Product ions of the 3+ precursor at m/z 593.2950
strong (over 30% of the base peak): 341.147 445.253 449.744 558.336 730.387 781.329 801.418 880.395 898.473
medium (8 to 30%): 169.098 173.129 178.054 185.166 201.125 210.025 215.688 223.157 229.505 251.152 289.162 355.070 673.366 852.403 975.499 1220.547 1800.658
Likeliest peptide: HIGPC[Carbamidomethyl]TDVPAGDIGVGGR 99%
Modified residues: carbamidomethylation on C5
Formula: C74H120N24O25S
Monoisotopic mass: 1776.8577 Da
Precursor error: +3.1 ppm
Cleavages seen: 9 of 17
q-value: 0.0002
Fragment ions: 169.098 internal-PA | 223.157 a2 | 251.152 b2 | 289.162 y3 | 341.147 internal-PAGD | 445.253 y5 | 449.744 y10^2 | 558.336 y6 | 673.366 y7 | 730.387 y8 | 781.329 b7 | 801.418 y9 | 852.403 a8 | 880.395 b8 | 898.473 y10 | 1220.547 b12

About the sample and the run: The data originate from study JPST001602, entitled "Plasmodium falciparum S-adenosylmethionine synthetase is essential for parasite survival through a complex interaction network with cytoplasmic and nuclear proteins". The study characterises S-adenosylmethionine synthetase (PfSAMS) of Plasmodium falciparum with a conditional knockdown and proximity-dependent biotin identification (BioID). Parasite lines expressing PfSAMS fused to GFP-BirA were biotin-labelled, and biotinylated proteins from schizonts or gametocytes were enriched on streptavidin and compared with controls to define the PfSAMS interaction network. Sample details: organism: Plasmodium falciparum; strain: NF54; extract: streptavidin pull-down of biotinylated proteins; method: nanoLC-MS/MS Orbitrap Exploris 480 DDA positive mode. Enzyme: trypsin. Method used for fragmentation: HCD.